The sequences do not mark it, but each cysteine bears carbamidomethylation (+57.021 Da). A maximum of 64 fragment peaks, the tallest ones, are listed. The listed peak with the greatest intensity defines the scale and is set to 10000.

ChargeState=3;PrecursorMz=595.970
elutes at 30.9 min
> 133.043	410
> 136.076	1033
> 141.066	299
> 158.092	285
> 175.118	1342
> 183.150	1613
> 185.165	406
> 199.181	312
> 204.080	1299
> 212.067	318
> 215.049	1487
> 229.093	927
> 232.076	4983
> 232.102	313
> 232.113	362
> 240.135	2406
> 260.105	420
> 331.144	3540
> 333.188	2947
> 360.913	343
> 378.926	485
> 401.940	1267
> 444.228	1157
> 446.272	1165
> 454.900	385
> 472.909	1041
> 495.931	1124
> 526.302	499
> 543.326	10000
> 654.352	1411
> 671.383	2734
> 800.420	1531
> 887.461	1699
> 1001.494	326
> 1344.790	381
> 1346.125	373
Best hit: ACVILNNNSEQPIGTR
Match probability: 99%
Elemental formula: C73H124N24O26S; Theoretical neutral mass: 1784.8839 Da; Explained intensity: 73%; Cleavages seen: 11 of 15; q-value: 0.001; Cleavage: one end was not made by the enzyme; Residues the ladder does not order: A1-C2, L5-N7, G14-T15
Labelled peaks:
> 133.043	410 immonium C(cam)
> 136.076	1033 none
> 141.066	299 none
> 158.092	285 y1-NH3
> 175.118	1342 y1
> 183.150	1613 none
> 185.165	406 none
> 199.181	312 none
> 204.080	1299 a2
> 212.067	318 none
> 215.049	1487 none
> 229.093	927 int(NN)
> 232.076	4983 b2
> 232.102	313 none
> 232.113	362 int(CV-CO)
> 240.135	2406 none
> 260.105	420 int(CV)
> 331.144	3540 b3
> 333.188	2947 y3
> 360.913	343 none
> 378.926	485 none
> 401.940	1267 none
> 444.228	1157 b4
> 446.272	1165 y4
> 454.900	385 none
> 472.909	1041 none
> 495.931	1124 none
> 526.302	499 y5-NH3
> 543.326	10000 y5
> 654.352	1411 y6-NH3
> 671.383	2734 y6
> 800.420	1531 y7
> 887.461	1699 y8
> 1001.494	326 y9
> 1344.790	381 none
> 1346.125	373 none

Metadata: The protease used was trypsin. Which fragmentation method? HCD.